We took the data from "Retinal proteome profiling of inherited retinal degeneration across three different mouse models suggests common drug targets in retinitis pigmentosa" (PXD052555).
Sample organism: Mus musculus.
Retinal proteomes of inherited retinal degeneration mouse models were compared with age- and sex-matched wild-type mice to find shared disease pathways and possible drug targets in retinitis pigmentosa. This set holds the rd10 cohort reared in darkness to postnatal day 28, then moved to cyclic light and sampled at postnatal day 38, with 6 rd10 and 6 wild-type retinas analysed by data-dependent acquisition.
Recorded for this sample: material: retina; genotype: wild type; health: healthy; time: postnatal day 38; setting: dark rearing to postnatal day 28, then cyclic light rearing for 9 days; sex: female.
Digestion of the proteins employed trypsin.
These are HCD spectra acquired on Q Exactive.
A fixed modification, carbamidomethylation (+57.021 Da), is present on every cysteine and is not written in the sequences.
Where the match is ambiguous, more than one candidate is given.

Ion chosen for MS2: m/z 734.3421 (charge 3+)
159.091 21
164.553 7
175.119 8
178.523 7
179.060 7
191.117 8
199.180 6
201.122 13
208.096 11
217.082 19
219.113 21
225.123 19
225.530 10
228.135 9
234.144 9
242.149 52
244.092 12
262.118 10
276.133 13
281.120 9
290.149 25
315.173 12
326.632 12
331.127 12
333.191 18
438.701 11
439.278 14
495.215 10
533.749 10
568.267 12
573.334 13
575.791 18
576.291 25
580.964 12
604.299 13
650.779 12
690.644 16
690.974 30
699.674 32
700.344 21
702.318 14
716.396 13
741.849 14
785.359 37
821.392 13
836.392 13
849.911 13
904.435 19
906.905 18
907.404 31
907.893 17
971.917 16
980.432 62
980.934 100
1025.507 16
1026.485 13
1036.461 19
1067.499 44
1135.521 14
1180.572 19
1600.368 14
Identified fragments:
- y2, 333.191
- y9, 1135.521
- y9^2, 568.267
- y12^2, 741.849
- y13^2, 785.359
- y15^2, 906.905
- y16^2, 980.432
- b2, 242.149
- y16-NH3^2, 971.917
- b2-NH3, 225.123
- b6-NH3, 702.318
- int. RGT, 315.173
- immonium W, 159.091
- y15^2 isotope, 907.404
- y16^2 isotope, 980.934
ID: IQFNESFAEMNRGTNEWK - fairly confident, 90%
Modifications: none | Molecular formula: C96H141N27O31S | Theoretical neutral mass: 2200.0008 Da | Precursor error: +1.7 ppm | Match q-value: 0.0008 | Taxon: Mus musculus